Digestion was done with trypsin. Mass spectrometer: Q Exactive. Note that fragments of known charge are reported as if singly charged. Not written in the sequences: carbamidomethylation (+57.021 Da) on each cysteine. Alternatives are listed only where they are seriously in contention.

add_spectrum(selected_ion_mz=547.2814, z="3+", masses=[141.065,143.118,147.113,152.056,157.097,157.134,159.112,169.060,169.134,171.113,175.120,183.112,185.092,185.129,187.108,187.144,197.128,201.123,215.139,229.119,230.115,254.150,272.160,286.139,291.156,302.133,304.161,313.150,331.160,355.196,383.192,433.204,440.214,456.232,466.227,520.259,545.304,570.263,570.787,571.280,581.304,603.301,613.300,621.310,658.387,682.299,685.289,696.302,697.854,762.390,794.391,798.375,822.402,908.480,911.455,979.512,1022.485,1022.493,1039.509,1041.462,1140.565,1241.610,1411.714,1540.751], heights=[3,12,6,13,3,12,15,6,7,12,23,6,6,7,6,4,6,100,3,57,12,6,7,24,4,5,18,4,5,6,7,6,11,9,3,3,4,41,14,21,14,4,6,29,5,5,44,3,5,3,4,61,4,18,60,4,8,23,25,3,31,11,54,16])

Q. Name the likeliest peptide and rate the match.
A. VEGLTTQLLDHEER
Certainty: firm
Other possibilities: n/a

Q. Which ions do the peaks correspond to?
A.
* 143.12 = internal GL-CO
* 171.11 = internal GL
* 175.12 = y(1)
* 187.14 = internal LT-CO
* 197.13 = internal LT-H2O
* 201.12 = a(2)
* 215.14 = internal LT
* 229.12 = b(2)
* 230.12 = internal TQ
* 254.15 = internal GLT-H2O
* 272.16 = internal GLT
* 286.14 = b(3)
* 304.16 = y(2)
* 313.15 = internal TTQ-H2O
* 331.16 = internal TTQ
* 433.20 = y(3)
* 456.23 = y(7)^2
* 520.26 = y(8)^2
* 570.26 = y(4)
* 570.79 = y(9)^2
* 621.31 = y(10)^2
* 685.29 = y(5)
* 697.85 = y(12)-NH3^2
* 798.38 = y(6)
* 911.46 = y(7)
* 1022.49 = y(8)-NH3
* 1039.51 = y(8)
* 1140.57 = y(9)
* 1241.61 = y(10)
* 1411.71 = y(12)
* 1540.75 = y(13)